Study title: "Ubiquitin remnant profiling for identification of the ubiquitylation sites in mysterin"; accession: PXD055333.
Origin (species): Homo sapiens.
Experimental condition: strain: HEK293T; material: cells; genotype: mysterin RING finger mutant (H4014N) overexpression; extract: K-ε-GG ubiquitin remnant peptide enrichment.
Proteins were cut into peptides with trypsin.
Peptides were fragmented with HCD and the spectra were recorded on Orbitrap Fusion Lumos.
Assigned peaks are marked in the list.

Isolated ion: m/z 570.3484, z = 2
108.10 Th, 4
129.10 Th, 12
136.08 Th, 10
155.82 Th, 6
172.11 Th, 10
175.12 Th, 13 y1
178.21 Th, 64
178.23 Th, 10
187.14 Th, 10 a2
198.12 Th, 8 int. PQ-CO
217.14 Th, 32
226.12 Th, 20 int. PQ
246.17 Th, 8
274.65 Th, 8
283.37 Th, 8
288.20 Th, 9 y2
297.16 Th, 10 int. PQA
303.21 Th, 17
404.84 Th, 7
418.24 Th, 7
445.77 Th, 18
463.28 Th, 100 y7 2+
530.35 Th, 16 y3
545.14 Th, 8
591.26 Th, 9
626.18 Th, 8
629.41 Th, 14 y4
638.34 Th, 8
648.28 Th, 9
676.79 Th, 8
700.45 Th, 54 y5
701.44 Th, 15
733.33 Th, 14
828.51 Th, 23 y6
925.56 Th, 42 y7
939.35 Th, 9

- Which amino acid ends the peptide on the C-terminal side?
  Arginine, written R.

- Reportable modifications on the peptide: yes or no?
  Reportable modification: yes; a diglycine remnant of ubiquitin on K7.

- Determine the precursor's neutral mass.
  1138.682 Da, the result of (m/z minus 1.00728) times 2.

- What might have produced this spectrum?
  LTPQAVK[GG]IR
Estimated confidence: confident, 99%

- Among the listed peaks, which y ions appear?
  y1, y2, y3, y4, y5, y6 and y7.

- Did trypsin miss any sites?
  No, none.

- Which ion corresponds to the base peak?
  The ion y7 2+ accounts for m/z 463.28: the last 7 residues (PQAVKIR), charge 2+.

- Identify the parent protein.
  Eukaryotic translation initiation factor 2 subunit 1 (EIF2S1, P05198), residues 184 to 192.